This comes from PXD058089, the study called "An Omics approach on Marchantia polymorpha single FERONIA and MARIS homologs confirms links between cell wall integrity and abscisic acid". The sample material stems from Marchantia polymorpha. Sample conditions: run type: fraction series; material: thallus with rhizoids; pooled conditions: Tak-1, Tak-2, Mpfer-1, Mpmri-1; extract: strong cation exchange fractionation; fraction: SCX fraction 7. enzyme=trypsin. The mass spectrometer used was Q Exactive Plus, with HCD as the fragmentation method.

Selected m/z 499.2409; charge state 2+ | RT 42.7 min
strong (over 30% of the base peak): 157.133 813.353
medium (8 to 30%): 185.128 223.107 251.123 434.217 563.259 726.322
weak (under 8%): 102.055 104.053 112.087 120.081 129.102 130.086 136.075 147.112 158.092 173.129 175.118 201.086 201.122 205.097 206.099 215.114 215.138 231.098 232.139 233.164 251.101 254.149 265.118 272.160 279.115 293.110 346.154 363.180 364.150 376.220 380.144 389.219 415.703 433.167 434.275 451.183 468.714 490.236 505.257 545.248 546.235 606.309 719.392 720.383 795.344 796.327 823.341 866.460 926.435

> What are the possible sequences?
AISYEAMGR (prob. 0.99)

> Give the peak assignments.
175.12	y1+
232.14	y2+
363.18	y3+
434.22	y4+
563.26	y5+
726.32	y6+
813.35	y7+
926.44	y8+
185.13	b2+
272.16	b3+
158.09	y1-NH3+
215.11	y2-NH3+
346.15	y3-NH3+
545.25	y5-H2O+
546.24	y5-NH3+
795.34	y7-H2O+
796.33	y7-NH3+
254.15	b3-H2O+
157.13	a2+
490.24	precursor-H2O++
173.13	int(IS-CO)
201.09	int(EA)
201.12	int(IS)
223.11	int(SY-CO)
251.10	int(SY)
265.12	int(YE-CO)
293.11	int(YE)
364.15	int(YEA)
380.14	int(SYE)
451.18	int(SYEA)
102.06	immonium E
104.05	immonium M
112.09	immonium R-NH3
136.08	immonium Y

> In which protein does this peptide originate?
Uncharacterized protein (AXG93_3083s1080, A0A176VTV2), residues 248 to 256; the same sequence is also encoded elsewhere (other genes: 1).

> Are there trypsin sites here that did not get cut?
None were missed.

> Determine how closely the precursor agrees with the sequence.
The theoretical m/z is 499.2422, which gives an error of -2.6 ppm.